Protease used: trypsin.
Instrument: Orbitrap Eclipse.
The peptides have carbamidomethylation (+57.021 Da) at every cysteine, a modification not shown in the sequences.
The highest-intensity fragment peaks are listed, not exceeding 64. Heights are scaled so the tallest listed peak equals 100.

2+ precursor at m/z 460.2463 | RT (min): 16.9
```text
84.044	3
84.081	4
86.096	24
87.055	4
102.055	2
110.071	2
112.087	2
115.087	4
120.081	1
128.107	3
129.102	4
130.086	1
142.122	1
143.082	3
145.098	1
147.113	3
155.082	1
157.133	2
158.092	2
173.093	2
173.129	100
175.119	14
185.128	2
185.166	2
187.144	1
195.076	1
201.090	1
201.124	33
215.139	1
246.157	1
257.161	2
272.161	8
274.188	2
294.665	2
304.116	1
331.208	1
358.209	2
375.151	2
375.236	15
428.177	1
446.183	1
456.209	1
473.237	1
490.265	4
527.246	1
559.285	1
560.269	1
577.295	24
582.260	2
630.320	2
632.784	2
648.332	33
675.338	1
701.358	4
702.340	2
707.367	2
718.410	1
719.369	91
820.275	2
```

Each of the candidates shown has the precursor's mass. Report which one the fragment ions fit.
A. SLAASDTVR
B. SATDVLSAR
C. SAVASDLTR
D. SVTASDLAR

Choice A, SLAASDTVR.

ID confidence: confident
Interpreted peaks:
175.119,y1
274.188,y2
375.236,y3
490.265,y4
577.295,y5
648.332,y6
719.369,y7
201.124,b2
272.161,b3
158.092,y1-NH3
257.161,y2-NH3
358.209,y3-NH3
473.237,y4-NH3
559.285,y5-H2O
560.269,y5-NH3
630.320,y6-H2O
701.358,y7-H2O
702.340,y7-NH3
527.246,b6-H2O
173.129,a2
115.087,int AA-CO
143.082,int AA
157.133,int LA-CO
185.128,int LA
304.116,int SDT
375.151,int ASDT
86.096,imm(L/I)
112.087,imm(R-NH3)